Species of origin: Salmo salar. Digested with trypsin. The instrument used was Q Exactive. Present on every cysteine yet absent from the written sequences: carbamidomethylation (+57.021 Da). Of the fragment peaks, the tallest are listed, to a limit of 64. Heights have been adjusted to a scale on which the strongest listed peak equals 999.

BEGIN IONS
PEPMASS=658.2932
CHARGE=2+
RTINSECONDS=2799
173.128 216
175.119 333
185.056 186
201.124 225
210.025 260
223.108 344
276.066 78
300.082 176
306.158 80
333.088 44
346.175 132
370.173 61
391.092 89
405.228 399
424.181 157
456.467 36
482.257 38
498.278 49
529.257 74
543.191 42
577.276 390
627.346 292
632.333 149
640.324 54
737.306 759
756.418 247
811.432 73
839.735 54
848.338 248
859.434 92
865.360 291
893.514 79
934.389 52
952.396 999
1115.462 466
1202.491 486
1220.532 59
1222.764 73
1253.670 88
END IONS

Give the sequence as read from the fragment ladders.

Precursor at m/z 658.2932 and 2+, hence neutral mass 1314.572 Da.

Start at 19.018 (water plus a proton) and follow the y series from the C-terminus:
y1 175.119: +156.101 = R
y2 306.158: +131.039 = M
y3 405.228: +99.070 = V
y5 577.276: +172.048 = a mass that would fit D + G
y6 737.306: +160.030 = C(+57.02)
y7 865.360: +128.054 = Q
y8 952.396: +87.036 = S
y9 1115.462: +163.066 = Y
y10 1202.491: +87.029 = S
MH+ minus the last y ion: 113.09 = L/I

Putting the steps together: LSYSQC<gap 172.048>VMR. This is not a full sequence. L = Leu or Ile.

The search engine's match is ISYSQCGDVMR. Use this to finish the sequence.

172.048 = GD (calculated 172.048)
Calculated mass 1314.570 Da; observed 1314.572 Da.

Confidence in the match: 0.99
Interpreted peaks: y1 (175.119); y2 (306.158); y3 (405.228); y5 (577.276); y6 (737.306); y7 (865.360); y8 (952.396); y9 (1115.462); y10 (1202.491); b2 (201.124); y7-NH3 (848.338); y7-H2O^2 (424.181); y8-H2O (934.389); b3-H2O (346.175); a2 (173.128); int(CGD) (333.088)